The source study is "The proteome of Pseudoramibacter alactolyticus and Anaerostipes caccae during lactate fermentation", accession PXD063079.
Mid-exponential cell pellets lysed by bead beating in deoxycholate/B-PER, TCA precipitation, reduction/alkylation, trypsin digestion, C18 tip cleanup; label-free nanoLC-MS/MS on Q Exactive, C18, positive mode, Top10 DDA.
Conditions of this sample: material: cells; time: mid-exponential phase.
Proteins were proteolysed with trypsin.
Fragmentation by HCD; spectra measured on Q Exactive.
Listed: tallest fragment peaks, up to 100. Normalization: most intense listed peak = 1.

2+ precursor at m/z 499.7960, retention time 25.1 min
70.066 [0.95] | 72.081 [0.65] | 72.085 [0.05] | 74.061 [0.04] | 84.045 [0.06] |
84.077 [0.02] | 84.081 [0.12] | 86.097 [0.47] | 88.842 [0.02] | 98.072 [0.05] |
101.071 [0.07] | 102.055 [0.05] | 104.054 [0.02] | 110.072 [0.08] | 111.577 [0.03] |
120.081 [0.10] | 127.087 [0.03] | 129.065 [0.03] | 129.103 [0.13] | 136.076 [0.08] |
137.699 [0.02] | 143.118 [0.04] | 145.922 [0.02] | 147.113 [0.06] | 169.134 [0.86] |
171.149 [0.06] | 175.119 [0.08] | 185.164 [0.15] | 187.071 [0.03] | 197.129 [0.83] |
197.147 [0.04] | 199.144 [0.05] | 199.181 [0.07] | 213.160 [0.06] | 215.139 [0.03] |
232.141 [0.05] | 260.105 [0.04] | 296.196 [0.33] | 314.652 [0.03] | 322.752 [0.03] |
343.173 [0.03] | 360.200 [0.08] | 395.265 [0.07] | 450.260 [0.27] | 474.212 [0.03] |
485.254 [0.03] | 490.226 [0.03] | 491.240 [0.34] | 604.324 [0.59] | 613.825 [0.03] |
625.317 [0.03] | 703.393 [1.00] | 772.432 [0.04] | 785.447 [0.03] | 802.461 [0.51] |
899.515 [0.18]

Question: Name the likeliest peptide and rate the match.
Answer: VPVVIMQGR, 0.99

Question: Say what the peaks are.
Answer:
703.393	y6
70.066	immonium P
169.134	a2
197.129	b2
72.081	immonium V
604.324	y5
802.461	y7
86.097	immonium L/I
491.240	y4
296.196	b3
450.260	y8^2
899.515	y8
185.164	internal VI-28
360.200	y3
175.119	y1
101.071	immonium Q
395.265	b4
84.045	immonium Q-17
171.149	internal VV-28
213.160	internal VI
232.141	y2
199.144	internal VV
260.105	internal MQ
474.212	y4-17
343.173	y3-17
104.054	immonium M

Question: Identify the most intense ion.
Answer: The peak at m/z 703.393 is y6: the last 6 residues (VIMQGR), charge 1+.